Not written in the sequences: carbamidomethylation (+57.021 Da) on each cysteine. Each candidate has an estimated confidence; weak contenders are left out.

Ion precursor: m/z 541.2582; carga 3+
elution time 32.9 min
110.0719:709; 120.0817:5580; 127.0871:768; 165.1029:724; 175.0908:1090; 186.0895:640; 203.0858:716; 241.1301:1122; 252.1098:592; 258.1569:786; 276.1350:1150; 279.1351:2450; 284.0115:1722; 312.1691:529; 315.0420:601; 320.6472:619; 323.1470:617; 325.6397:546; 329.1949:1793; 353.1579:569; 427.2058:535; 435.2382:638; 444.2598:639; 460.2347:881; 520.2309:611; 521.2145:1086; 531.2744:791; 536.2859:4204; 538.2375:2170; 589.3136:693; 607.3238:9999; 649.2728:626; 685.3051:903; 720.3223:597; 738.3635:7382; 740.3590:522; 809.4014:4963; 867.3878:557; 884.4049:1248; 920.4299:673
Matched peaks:
279.1351  y2 +PY
435.2382  y3 +R
536.2859  y4 +T
607.3238  y5 +A
738.3635  y6 +M
809.4014  y7 +A
353.1579  b3 +TNH
538.2375  b5 +GQ
685.3051  b6 +F
884.4049  b8 +QA
589.3136  y5-H2O
920.4299  y8-NH3
520.2309  b5-H2O
521.2145  b5-NH3
175.0908  int AM-CO
186.0895  int GQ
203.0858  int AM
252.1098  int NH
258.1569  int TR
276.1350  int QF
323.1470  int HGQ
329.1949  int ATR
460.2347  int MATR
110.0719  immonium H
120.0817  immonium F
Candidate peptides:
1) TNHGQFQAMATRPY: near certain
Calculated monoisotopic mass: 1620.7467 Da | Error: +3.7 ppm | Bond coverage: 9 of 13 | Order taken from the database: T1-H3, G4-Q5, P13-Y14

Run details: Sample origin: Homo sapiens. The fragmentation method was HCD.